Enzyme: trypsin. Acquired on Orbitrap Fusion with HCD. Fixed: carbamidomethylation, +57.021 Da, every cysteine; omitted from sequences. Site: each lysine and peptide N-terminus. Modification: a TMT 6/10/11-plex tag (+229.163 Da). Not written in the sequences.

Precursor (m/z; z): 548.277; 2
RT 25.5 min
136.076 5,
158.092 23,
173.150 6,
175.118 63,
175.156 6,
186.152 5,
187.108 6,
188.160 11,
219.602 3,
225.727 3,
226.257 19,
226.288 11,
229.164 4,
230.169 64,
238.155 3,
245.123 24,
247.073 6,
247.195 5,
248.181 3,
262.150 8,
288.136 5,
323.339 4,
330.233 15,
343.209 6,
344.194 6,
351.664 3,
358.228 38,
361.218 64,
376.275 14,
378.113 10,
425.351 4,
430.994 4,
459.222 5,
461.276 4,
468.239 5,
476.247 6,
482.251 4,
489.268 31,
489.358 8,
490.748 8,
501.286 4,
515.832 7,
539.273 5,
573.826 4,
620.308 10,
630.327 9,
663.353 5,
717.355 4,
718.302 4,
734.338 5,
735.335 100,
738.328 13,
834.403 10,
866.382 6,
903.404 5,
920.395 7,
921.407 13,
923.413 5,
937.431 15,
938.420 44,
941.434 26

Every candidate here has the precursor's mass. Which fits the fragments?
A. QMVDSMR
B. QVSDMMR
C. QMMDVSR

C, which is QMMDVSR.

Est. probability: 0.99
Peak annotations:
  175.118 y1
  262.150 y2
  361.218 y3
  476.247 y4
  738.328 y6
  358.228 b1
  489.268 b2
  620.308 b3
  735.335 b4
  834.403 b5
  158.092 y1-NH3
  245.123 y2-NH3
  343.209 y3-H2O
  344.194 y3-NH3
  459.222 y4-NH3
  718.302 b4-NH3
  330.233 a1
  461.276 a2
  539.273 precursor-H2O++
  187.108 internal VS
  247.073 internal MD
  378.113 internal MMD
  230.169 cleaved tag